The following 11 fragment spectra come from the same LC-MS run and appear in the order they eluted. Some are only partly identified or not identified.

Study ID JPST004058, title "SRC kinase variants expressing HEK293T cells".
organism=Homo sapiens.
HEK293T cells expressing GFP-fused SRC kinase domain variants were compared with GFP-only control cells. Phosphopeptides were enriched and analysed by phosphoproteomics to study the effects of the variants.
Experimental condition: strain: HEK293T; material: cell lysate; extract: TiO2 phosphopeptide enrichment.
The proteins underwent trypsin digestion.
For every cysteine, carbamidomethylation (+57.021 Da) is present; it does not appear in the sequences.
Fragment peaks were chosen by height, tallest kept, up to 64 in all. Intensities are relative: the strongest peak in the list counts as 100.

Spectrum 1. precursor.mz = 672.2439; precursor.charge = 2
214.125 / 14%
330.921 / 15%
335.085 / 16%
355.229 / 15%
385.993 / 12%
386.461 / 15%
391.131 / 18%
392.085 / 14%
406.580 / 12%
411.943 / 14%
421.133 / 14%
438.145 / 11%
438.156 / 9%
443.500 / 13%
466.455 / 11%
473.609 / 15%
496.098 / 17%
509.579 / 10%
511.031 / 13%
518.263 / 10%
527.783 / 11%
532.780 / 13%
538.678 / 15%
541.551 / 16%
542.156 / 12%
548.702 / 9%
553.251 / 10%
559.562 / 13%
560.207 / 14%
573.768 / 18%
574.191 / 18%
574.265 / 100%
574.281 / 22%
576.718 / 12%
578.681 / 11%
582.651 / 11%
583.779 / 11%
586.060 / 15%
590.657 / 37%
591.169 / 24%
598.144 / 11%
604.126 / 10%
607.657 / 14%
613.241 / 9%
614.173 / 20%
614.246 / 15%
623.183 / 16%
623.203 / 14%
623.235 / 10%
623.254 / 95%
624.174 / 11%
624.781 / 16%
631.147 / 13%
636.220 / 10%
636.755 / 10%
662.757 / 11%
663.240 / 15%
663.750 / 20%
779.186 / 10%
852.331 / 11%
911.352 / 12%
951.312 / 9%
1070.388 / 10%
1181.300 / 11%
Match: ERS[Phospho]DY[Phospho]DRSR
Assignment confidence: 0.25
Alternative assignments: ERS[Phospho]DYDRS[Phospho]R (0.20); ERSDY[Phospho]DRS[Phospho]R (0.15)
Assignments (first sequence):
623.25 parent-H3PO4++
663.24 parent-H2O++

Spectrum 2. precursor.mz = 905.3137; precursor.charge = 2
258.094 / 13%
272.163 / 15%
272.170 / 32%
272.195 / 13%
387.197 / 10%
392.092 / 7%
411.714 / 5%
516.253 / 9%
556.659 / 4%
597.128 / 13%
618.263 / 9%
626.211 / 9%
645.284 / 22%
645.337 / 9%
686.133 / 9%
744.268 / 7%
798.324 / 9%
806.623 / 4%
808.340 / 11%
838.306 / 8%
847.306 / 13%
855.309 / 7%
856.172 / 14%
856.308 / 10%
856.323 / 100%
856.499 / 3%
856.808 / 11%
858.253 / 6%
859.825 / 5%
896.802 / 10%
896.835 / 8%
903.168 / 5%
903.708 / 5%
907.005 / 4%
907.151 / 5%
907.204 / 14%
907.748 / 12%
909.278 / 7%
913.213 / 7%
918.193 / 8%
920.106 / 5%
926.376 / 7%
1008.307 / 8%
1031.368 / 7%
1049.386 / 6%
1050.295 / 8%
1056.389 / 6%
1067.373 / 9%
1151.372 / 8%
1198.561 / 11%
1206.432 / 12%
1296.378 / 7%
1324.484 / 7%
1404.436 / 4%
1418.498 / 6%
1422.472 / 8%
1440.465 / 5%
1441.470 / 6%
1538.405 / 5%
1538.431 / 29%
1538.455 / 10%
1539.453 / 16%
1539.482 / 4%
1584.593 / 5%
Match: HSS[Phospho]PHQS[Phospho]EDEEDPR
Assignment confidence: 0.90
Modified residues: phosphorylation on S3 and phosphorylation on S7
Calculated monoisotopic mass: 1808.6040 Da
Bond coverage: 6 of 13
Assignments:
856.32 parent-H3PO4++
272.17 y2
645.28 y5
1539.45 b12 isotope
387.20 y3
896.80 parent-NH3++
1538.46 b12
626.21 b5
1067.37 b9-H3PO4
1050.30 b8
392.09 b3
744.27 y12-H3PO4++
1441.47 b12-H3PO4 isotope
1418.50 y11
1440.47 b12-H3PO4

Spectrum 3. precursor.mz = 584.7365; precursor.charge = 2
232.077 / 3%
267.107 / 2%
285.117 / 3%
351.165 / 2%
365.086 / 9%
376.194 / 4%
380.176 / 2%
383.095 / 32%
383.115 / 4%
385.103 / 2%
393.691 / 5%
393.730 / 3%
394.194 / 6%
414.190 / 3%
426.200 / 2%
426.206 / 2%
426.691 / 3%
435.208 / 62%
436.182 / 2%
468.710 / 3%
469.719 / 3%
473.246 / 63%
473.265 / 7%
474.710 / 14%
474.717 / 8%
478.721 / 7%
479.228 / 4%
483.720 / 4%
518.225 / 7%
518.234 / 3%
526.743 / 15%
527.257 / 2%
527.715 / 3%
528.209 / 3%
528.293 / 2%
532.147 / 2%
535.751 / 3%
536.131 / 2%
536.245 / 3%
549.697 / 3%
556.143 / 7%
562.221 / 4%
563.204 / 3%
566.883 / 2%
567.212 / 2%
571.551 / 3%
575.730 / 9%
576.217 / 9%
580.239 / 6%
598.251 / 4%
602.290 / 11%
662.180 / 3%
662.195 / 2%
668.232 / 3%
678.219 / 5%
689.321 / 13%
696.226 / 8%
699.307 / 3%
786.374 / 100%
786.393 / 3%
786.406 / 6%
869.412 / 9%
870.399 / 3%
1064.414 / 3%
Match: NST[Phospho]PSEPGSGR
Assignment confidence: 0.85
Alternative assignments: NS[Phospho]TPSEPGSGR (0.10)
Modified residues: phosphorylation on T3
Calculated monoisotopic mass: 1167.4557 Da
Bond coverage: 6 of 10
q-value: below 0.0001
Assignments (first sequence):
786.37 y8
473.25 y5
435.21 y9-H3PO4++
383.10 b3
689.32 y7
602.29 y6
869.41 y9-H3PO4
575.73 parent-H2O++
576.22 parent-NH3++
365.09 b3-H2O
696.23 b6
478.72 y10-H3PO4++
678.22 b6-H2O
393.69 y8++
376.19 y4
598.25 b6-H3PO4
535.75 parent-H3PO4++
668.23 a6
285.12 b3-H3PO4
527.72 y10++

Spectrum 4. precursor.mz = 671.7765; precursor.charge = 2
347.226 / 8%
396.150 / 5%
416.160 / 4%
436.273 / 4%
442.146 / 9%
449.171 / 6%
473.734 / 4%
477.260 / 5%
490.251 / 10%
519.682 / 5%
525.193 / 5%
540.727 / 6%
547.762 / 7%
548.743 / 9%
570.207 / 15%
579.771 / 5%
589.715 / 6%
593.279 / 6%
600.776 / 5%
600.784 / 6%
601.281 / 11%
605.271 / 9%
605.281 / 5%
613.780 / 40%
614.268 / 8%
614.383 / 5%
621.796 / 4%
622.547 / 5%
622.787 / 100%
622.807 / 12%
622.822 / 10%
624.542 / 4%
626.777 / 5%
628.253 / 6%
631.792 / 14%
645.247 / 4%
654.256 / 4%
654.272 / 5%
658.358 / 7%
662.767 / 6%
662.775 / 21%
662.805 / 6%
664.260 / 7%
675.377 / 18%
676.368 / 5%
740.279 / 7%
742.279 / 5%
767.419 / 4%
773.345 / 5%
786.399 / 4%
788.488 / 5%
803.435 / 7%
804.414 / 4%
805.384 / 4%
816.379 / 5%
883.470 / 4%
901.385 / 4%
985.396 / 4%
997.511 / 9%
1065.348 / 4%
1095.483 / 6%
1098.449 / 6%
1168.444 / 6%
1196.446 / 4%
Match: SCGHQTS[Phospho]ASSLK
Assignment confidence: 0.40
Alternative assignments: SCGHQTSAS[Phospho]SLK (0.35); SCGHQT[Phospho]SASSLK (0.20)
Assignments (first sequence):
622.79 parent-H3PO4++
662.78 parent-H2O++
675.38 y7-H3PO4
570.21 b5
442.15 b4
997.51 y10-H3PO4
347.23 y3
803.44 y8-H3PO4
740.28 b7-H3PO4
589.72 b11-H2O++
628.25 y11++
1098.45 b11-H3PO4
1168.44 a11
1095.48 y10
654.27 y6-H2O
773.35 y7
901.39 y8
1196.45 b11
985.40 b10-H3PO4
1065.35 b10-H2O

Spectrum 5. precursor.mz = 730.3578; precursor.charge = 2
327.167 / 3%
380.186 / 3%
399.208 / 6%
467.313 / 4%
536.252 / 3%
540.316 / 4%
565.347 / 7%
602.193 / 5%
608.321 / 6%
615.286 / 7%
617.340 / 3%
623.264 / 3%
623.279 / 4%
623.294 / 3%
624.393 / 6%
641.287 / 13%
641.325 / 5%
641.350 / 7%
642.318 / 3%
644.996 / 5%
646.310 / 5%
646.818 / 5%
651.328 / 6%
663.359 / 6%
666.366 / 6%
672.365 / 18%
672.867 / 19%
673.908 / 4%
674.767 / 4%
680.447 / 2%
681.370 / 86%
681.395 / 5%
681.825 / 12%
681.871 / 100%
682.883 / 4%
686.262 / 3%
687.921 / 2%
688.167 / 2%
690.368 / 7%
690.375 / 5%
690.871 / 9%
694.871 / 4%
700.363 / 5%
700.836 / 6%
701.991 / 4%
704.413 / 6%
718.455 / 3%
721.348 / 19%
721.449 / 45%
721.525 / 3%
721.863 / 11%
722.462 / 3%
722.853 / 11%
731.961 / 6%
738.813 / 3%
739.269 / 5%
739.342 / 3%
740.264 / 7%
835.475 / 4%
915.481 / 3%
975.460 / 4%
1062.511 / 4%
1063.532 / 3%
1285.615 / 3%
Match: APQTSSS[Phospho]PPPVRR
Assignment confidence: 0.85
Alternative assignments: APQTSS[Phospho]SPPPVRR (0.05); APQTS[Phospho]SSPPPVRR (0.05)
Modified residues: phosphorylation on S7
Calculated monoisotopic mass: 1458.6980 Da
Bond coverage: 6 of 12
Assignments (first sequence):
681.87 parent-H3PO4++ isotope
681.37 parent-H3PO4++
721.45 y6
721.35 parent-H2O++
641.29 b7-H3PO4
624.39 y5
704.41 y6-NH3
646.82 y11++ isotope
739.27 b7
646.31 y11++
975.46 y8
1062.51 y9
380.19 b4-H2O
327.17 int. PQT
1285.62 b12

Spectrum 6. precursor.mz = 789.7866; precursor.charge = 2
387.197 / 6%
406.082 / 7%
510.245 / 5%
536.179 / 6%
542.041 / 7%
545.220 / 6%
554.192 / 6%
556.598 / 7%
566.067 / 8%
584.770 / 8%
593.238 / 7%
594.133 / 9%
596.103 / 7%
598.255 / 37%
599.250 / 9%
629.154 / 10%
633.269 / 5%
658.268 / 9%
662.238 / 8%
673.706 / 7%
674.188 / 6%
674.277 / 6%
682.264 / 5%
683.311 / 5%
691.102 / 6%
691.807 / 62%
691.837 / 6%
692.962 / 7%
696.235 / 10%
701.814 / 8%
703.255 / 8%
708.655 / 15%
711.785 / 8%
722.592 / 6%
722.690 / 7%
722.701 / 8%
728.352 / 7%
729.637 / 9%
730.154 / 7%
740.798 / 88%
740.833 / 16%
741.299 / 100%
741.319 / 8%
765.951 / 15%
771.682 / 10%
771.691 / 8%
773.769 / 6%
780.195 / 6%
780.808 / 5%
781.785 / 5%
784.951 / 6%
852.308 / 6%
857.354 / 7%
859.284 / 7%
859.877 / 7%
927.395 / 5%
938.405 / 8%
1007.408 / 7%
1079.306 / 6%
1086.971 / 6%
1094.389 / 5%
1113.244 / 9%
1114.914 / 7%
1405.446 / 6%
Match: S[Phospho]ESPCLRDS[Phospho]PDR
Assignment confidence: 0.50
Alternative assignments: SES[Phospho]PCLRDS[Phospho]PDR (0.35)
Assignments (first sequence):
741.30 parent-H3PO4++ isotope
740.80 parent-H3PO4++
598.26 y9++
938.41 y7
536.18 y4-H2O
387.20 y3
554.19 y4
1094.39 b9-H3PO4
927.40 b8-H3PO4

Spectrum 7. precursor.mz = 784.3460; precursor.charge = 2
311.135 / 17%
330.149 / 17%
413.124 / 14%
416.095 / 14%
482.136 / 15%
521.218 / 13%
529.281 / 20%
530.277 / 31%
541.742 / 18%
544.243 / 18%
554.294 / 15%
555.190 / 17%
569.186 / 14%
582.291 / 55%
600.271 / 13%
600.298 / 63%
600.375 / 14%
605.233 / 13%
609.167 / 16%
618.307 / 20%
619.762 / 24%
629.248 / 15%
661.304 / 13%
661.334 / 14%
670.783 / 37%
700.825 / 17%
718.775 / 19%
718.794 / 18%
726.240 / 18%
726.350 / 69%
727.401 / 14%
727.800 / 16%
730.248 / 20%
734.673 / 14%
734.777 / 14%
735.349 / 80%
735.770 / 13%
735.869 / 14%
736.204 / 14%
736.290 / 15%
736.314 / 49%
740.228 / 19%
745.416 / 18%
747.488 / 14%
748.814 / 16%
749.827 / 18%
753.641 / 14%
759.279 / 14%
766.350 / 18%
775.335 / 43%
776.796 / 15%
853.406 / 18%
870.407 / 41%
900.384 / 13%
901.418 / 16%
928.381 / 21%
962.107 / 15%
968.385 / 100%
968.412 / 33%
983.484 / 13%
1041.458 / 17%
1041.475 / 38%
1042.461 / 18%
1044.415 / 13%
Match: APSGSSLPSS[Phospho]PGSNSR
Assignment confidence: 0.55
Alternative assignments: APSGSSLPS[Phospho]SPGSNSR (0.20); APSGSSLPSSPGSNS[Phospho]R (0.05); APSGSSLPSSPGS[Phospho]NSR (0.05)
Assignments (first sequence):
968.39 y9
735.35 parent-H3PO4++
600.30 b7
582.29 b7-H2O
775.34 parent-H2O++
870.41 y9-H3PO4
619.76 y12-NH3++
853.41 b10-H3PO4
748.81 y15++
983.48 y10-H3PO4
600.27 y6-NH3

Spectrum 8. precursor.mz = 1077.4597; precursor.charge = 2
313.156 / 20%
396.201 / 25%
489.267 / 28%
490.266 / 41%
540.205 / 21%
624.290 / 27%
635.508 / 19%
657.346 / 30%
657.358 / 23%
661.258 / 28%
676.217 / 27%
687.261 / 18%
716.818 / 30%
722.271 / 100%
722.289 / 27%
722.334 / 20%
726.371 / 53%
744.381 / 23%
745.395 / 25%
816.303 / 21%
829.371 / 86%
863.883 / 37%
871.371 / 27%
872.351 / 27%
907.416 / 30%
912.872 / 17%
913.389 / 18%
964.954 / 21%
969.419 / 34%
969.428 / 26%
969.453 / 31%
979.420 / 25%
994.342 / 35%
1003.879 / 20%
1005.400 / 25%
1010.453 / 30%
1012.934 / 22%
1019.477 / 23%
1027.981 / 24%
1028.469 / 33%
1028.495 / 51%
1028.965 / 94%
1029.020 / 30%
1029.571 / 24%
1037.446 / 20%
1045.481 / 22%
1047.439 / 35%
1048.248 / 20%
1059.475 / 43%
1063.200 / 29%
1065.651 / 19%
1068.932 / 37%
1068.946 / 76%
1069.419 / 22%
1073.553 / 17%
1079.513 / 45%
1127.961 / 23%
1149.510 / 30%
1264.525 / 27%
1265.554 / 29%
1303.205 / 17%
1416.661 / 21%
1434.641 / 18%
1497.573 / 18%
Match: ESIS[Phospho]PQPADSACSSPAPSTGK
Assignment confidence: 0.99
Modified residues: phosphorylation on S4
Calculated monoisotopic mass: 2152.8984 Da
Bond coverage: 10 of 20
Assignments:
722.27 b6
829.37 y17++
1068.95 parent-NH3++
726.37 y8-H2O
863.88 y18-H3PO4++
969.42 y19++
1028.47 parent-H3PO4++
1149.51 y12
716.82 y15++
907.42 b9-H3PO4
489.27 y5
1264.53 y13
872.35 b8-H2O
624.29 b6-H3PO4
1005.40 b9
657.36 y7
744.38 y8
1045.48 y11-NH3
1012.93 y20++
1497.57 b14
912.87 y18++

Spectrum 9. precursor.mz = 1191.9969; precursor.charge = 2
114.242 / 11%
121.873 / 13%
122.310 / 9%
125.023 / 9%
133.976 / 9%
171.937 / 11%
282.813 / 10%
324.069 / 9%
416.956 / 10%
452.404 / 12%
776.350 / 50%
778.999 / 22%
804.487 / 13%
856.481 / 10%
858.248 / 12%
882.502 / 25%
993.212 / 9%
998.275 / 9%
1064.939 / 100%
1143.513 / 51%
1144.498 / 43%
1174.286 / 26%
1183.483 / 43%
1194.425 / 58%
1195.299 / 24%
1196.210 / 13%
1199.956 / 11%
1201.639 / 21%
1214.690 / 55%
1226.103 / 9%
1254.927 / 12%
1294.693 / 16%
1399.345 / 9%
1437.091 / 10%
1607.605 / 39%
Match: SVQEGENPDDGVRGS[Phospho]PPEDYR
Assignment confidence: 0.45
Alternative assignments: S[Phospho]VQEGENPDDGVRGSPPEDYR (0.15)
Assignments (first sequence):
776.35 y6
1183.48 parent-NH3++
1607.61 b15

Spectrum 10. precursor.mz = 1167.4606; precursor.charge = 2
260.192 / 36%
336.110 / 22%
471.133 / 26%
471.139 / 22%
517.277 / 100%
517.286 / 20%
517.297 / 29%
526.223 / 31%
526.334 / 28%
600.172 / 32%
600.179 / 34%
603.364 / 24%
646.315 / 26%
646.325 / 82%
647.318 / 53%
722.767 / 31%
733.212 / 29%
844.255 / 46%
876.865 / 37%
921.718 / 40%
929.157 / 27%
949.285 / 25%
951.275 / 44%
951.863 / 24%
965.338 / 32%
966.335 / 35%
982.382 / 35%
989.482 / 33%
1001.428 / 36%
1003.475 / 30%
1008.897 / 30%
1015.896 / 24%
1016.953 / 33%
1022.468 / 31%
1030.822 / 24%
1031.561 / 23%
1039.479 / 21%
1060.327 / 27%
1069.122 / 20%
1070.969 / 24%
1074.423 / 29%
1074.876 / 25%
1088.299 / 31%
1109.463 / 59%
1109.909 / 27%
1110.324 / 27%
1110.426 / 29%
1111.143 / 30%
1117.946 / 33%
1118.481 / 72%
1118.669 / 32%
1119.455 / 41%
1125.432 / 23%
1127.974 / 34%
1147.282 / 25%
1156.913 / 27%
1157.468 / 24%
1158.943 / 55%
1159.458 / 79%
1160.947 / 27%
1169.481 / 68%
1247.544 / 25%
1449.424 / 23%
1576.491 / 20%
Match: not identified

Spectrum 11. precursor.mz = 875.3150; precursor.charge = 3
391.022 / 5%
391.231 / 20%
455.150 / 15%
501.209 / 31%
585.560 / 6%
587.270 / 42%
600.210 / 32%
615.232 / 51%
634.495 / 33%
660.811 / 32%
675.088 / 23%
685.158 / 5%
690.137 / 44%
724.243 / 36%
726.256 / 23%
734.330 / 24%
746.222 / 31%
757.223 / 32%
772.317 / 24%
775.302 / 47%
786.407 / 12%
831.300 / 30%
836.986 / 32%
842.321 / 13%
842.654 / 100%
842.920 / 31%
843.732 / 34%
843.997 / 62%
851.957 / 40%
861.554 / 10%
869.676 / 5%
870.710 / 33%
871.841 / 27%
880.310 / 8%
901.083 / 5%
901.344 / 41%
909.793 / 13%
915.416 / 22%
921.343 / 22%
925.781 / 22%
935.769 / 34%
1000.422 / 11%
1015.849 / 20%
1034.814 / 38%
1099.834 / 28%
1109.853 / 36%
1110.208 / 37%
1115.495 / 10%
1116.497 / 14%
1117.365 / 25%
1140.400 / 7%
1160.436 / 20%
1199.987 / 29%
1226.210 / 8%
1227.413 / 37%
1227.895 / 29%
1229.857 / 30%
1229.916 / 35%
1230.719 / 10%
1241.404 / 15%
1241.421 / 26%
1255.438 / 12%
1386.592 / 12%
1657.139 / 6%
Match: AVSGY[Phospho]QSHDDSSDNSECS[Phospho]FPFK
Assignment confidence: 0.15
Alternative assignments: AVSGY[Phospho]QSHDDS[Phospho]SDNSECSFPFK (0.10); AVSGYQS[Phospho]HDDS[Phospho]SDNSECSFPFK (0.10); AVSGYQSHDDSSDNS[Phospho]ECS[Phospho]FPFK (0.05)
Assignments (first sequence):
842.65 parent-H3PO4+++
1034.81 b18-H2O++
1227.41 b11
1117.37 b19++
391.23 y3
880.31 b16++
1140.40 b10